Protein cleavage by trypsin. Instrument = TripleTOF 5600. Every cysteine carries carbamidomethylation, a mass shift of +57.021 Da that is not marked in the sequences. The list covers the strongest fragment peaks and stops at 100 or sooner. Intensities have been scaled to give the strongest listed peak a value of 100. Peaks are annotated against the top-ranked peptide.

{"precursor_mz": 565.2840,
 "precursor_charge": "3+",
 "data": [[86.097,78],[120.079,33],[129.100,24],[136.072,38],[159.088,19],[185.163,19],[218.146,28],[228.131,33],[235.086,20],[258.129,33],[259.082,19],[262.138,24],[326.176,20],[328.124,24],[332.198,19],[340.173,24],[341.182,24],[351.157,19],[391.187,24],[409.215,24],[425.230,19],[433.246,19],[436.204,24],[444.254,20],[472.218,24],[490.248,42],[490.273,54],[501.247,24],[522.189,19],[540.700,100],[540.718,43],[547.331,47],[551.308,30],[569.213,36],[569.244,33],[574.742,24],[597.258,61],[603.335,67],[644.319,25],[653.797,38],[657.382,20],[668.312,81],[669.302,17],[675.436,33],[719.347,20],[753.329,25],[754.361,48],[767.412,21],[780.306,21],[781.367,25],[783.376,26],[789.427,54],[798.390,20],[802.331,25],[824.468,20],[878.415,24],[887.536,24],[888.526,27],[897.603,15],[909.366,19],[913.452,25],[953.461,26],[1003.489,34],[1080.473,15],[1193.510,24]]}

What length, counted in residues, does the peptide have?
It has 14 residues.

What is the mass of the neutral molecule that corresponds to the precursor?
Subtract 1.00728 from the m/z and multiply the result by 3: 1692.830 Da.

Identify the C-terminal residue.
K = lysine.

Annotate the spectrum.
immonium L/I (86.10), immonium F (120.08), y1-H2O (129.10), b2 (228.13), y2 (262.14), y3 (409.22), b4 (501.25), y4 (569.24), y5 (668.31), b6-NH3 (669.30), y7-NH3 (878.42), b8 (913.45)

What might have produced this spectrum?
INICGQLNLVCFDK
Match probability: 0.99

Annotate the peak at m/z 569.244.
m/z 569.244 is y4: the last 4 residues (CFDK), charge 1+.